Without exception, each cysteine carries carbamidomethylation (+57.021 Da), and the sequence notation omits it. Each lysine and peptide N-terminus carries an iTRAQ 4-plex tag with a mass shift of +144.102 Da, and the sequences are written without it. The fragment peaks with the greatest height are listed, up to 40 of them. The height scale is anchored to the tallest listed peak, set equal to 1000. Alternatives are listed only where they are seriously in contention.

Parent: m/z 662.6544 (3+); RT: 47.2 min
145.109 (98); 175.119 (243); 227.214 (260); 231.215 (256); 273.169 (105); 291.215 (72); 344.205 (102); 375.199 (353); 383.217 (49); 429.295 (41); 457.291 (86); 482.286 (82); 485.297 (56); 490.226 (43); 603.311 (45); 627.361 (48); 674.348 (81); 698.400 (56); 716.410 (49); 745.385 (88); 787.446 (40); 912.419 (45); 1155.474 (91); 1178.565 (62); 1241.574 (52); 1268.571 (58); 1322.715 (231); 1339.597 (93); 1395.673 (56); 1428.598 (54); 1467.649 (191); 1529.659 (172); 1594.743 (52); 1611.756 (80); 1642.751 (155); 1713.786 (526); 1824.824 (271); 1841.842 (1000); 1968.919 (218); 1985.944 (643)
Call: no peptide assigned
Precursor neutral mass: 1984.941 Da

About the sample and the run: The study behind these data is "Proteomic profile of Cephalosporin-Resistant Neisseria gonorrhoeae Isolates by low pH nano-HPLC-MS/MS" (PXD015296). The sample was prepared from Neisseria gonorrhoeae. Protease used: trypsin. MS used: Q Exactive.